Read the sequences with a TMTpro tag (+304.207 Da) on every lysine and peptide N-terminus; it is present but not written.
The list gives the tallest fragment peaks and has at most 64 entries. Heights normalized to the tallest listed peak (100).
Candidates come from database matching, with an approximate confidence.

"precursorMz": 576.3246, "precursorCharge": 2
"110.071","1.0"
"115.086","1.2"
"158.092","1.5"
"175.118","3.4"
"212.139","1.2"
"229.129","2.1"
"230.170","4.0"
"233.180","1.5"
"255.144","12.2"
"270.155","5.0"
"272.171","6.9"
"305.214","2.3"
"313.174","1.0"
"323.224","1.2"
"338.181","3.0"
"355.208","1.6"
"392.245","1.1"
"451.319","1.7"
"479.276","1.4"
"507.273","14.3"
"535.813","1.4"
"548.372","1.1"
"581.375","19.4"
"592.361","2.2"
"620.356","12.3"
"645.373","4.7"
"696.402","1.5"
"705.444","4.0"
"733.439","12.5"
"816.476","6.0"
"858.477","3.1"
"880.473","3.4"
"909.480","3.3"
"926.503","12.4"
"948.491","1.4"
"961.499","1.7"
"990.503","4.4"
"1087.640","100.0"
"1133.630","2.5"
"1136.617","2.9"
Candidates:
* SDLLM[Oxidation]PR [high]
Mods: oxidation on M5 | Explained intensity: 41% | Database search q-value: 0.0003 | From protein: Alcohol dehydrogenase 1 (Adh1, P00329) | Residues: 115-121 | Organism: Mus musculus | Neutral mass: 1150.635 Da
Annotated peaks: 175.118 y1, 272.171 y2, 645.373 y5, 392.245 b1, 507.273 b2, 620.356 b3, 733.439 b4, 880.473 b5, 158.092 y1-NH3, 255.144 y2-NH3, 355.208 y3-CH4SO, 581.375 y5-CH4SO, 696.402 y6-CH4SO, 816.476 b5-CH4SO, 479.276 a2, 592.361 a3, 705.444 a4, 305.214 intact tag

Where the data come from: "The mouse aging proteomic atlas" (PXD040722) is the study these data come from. The sample analysed here came from Mus musculus. Recorded for this sample: strain: C57BL/6J; genotype: wild type; mixed in run: ages 6, 15, 24 and 30 months. The protease here was trypsin. Analysis was carried out on Orbitrap Fusion Lumos.